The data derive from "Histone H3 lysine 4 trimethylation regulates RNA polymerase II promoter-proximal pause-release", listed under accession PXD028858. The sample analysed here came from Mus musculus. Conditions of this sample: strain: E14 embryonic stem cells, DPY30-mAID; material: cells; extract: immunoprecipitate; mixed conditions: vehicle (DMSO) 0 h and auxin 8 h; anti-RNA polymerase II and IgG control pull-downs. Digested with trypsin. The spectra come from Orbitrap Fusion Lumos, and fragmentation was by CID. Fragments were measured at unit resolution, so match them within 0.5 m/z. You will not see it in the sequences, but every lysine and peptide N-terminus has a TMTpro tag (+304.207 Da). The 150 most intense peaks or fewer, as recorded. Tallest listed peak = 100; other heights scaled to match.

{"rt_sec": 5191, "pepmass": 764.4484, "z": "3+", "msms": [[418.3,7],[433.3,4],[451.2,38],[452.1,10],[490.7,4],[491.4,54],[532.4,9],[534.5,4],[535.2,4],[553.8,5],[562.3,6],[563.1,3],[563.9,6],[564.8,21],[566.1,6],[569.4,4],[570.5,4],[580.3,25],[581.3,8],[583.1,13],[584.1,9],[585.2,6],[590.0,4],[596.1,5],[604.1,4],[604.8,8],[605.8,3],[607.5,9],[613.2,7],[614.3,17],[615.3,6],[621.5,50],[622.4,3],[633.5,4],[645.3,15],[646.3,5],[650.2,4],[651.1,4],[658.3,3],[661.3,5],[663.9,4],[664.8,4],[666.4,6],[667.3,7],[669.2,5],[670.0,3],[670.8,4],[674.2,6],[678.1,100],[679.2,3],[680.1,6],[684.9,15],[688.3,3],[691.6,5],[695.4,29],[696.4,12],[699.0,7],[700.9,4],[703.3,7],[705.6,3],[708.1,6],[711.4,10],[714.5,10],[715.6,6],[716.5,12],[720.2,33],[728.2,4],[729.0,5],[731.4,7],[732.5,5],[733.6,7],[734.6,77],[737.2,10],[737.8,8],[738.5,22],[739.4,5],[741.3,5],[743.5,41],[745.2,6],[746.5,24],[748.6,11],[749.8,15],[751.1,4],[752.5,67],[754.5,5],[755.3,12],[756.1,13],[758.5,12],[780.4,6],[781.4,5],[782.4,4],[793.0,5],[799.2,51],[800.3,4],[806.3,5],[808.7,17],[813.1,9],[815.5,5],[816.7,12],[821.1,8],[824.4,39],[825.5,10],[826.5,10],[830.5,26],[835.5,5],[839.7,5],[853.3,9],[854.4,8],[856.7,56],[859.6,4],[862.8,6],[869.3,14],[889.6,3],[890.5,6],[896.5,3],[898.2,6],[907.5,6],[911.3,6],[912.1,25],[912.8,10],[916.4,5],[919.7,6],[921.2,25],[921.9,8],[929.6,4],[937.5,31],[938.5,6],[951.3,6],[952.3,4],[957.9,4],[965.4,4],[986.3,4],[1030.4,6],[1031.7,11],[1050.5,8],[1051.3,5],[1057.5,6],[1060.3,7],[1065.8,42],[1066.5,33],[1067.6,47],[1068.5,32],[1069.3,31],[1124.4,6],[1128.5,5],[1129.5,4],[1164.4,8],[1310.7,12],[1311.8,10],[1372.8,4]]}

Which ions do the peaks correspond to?
451.2 [y1+ +K], 580.3 [y2+ +E], 695.4 [y3+ +D], 824.4 [y4+ +E], 937.5 [y5+ +L], 1050.5 [y6+ +L], 1310.7 [y8+ +FL], 491.4 [b3++ +KED], 564.8 [b4++ +F], 621.5 [b5++ +L], 678.1 [b6++ +L], 734.6 [b7++ +L], 799.2 [b8++ +E], 856.7 [b9++ +D], 921.2 [b10++ +E], 562.3 [y2-H2O+], 912.1 [b10-H2O++], 758.5 [p-H2O+++], 452.1 [y1+ iso1], 581.3 [y2+ iso1], 696.4 [y3+ iso1], 825.5 [y4+ iso1], 938.5 [y5+ iso1], 1311.8 [y8+ iso1]

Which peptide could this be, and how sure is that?
KEDFLLLEDEK
Posterior probability: 99%
Alternative assignments: -

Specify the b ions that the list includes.
b3, b4, b5, b6, b7, b8, b9 and b10.